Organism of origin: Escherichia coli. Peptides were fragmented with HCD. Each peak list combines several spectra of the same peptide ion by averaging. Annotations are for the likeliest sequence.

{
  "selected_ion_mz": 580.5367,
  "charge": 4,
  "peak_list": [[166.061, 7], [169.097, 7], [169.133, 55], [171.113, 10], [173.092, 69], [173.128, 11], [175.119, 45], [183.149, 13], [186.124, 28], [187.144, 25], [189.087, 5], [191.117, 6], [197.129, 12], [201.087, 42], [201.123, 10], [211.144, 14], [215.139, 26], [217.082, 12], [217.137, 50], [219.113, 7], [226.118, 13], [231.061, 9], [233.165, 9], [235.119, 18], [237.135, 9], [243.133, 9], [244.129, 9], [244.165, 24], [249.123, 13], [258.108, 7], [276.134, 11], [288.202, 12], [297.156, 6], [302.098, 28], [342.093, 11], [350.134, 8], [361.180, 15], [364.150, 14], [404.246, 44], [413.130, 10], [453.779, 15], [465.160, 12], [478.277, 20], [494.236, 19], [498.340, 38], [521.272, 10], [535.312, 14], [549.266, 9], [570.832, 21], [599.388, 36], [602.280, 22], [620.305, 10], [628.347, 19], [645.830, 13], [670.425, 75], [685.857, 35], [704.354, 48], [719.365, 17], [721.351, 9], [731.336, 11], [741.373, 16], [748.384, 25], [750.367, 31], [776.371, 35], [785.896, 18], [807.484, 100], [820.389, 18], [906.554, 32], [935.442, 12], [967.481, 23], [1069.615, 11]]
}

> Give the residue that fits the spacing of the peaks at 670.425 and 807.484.
The gap amounts to 137.059; the matching residue is histidine (H) at residue mass 137.059.

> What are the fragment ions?
y1+ at 175.119, y2+ at 288.202, y4+ at 498.340, y5+ at 599.388, y6+ at 670.425, y7+ at 807.484, y7++ at 404.246, y8+ at 906.554, y8++ at 453.779, y9+ at 1069.615, y9++ at 535.312, y10++ at 570.832, y11++ at 628.347, y12++ at 685.857, y14++ at 785.896, b2+ at 201.087, b3+ at 258.108, b6+ at 602.280, b8+ at 820.389, y13-H2O++ at 741.373, b7-H2O+ at 731.336, a2+ at 173.092, internal PL-CO at 183.149, internal GK at 186.124, internal SE-CO at 189.087, internal FA-CO at 191.117, internal PL at 211.144, internal SE at 217.082, internal FA at 219.113, internal N(+0.98)D at 231.061, internal VH at 237.135, internal N(+0.98)DA at 302.098, internal DAY at 350.134, internal SEF at 364.150, internal N(+0.98)DAY at 465.160

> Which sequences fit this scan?
1. AEGKSEFAEN(+0.98)DAYVHATPLIR - 99%

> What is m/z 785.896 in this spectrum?
The signal at m/z 785.896 is annotated y14++: the last 14 residues (AENDAYVHATPLIR), charge 2+.